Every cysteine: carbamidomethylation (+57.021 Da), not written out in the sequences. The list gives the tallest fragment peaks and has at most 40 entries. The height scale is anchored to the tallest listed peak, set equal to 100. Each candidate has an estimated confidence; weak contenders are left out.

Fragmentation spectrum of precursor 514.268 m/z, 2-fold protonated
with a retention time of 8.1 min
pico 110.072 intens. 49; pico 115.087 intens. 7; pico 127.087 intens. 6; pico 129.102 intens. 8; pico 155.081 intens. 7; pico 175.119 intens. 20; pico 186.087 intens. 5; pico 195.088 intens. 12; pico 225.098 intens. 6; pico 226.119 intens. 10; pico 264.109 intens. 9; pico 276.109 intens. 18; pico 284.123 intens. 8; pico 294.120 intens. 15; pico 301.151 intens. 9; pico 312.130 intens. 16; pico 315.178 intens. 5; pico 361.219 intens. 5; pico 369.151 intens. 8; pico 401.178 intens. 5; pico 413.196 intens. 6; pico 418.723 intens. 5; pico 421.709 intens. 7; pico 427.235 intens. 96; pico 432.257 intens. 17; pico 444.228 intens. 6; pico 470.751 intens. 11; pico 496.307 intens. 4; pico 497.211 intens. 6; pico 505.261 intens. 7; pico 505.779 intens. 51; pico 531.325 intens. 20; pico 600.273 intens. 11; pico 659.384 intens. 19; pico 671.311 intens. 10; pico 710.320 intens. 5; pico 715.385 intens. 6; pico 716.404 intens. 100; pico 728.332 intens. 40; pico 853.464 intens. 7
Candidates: {"SSHGQVASVR": "firm"}
Share of listed intensity explained: 64%
Backbone bonds with an ion: 8 of 9
Protein match: Nuclear localization sequence binding protein (A0A0F7SUG4)
Location: 340-349
Peptide ends: one end was not made by the enzyme
Order not shown by the fragments: S8-V9
Marked peaks:
y7	716.404
y8++	427.235
imm H	110.072
y5	531.325
y1	175.119
y6	659.384
y4	432.257
b3	312.130
b3-H2O	294.120
internal HG	195.088
y9++	470.751
b4	369.151
y8	853.464
parent-H2O++	505.261
internal SH	225.098
b5	497.211
y3	361.219
y8-NH3++	418.723
internal GQ	186.087

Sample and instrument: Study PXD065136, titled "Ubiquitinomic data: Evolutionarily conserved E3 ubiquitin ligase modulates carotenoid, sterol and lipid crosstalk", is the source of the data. The biological source of the sample is Phaffia rhodozyma. Experimental condition: strain: CBS 6938; genotype: wild type; material: cells; time: 12 h culture; extract: K-ε-GG ubiquitin remnant peptide enrichment. Proteolysis was carried out with trypsin. Instrument: Q Exactive HF-X (fragmentation by HCD).